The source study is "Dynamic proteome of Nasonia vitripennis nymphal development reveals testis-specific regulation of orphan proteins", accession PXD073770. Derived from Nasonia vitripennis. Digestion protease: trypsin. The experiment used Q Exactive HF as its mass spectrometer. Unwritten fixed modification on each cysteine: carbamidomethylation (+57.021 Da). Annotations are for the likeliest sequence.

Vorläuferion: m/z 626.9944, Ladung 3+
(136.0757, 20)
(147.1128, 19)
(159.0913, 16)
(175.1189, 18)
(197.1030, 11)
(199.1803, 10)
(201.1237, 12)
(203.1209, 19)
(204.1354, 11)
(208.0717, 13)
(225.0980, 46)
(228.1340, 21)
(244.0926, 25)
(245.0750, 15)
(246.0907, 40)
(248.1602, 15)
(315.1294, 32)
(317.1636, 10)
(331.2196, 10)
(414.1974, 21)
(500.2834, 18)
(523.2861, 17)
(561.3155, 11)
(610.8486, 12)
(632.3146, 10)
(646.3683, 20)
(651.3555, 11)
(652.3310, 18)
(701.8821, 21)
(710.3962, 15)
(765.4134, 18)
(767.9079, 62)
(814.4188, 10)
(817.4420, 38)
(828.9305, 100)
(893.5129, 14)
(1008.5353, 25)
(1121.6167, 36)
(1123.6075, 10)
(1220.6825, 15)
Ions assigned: 147.1128 [y1 +K], 248.1602 [y2 +T], 523.2861 [y5 +AGF], 652.3310 [y6 +E], 765.4134 [y7 +L], 893.5129 [y8 +K], 1008.5353 [y9 +D], 1121.6167 [y10 +L], 561.3155 [y10²⁺], 1220.6825 [y11 +V], 610.8486 [y11²⁺], 646.3683 [y12²⁺ +A], 710.3962 [y13²⁺ +Q], 767.9079 [y14²⁺ +D], 817.4420 [y15²⁺ +V], 246.0907 [b3 +GGM], 701.8821 [y13-NH3²⁺], 244.0926 [int DQ], 315.1294 [int DQA], 414.1974 [int VDQA]
Match: GGMVDQAVLDKLEAGFTK (near certain, 99%)
Molecular formula: C82H135N21O27S | Calculated monoisotopic mass: 1877.9557 Da | Matched intensity: 55% | Bonds covered: 13 of 17 | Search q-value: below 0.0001 | Precursor neutral mass: 1877.961 Da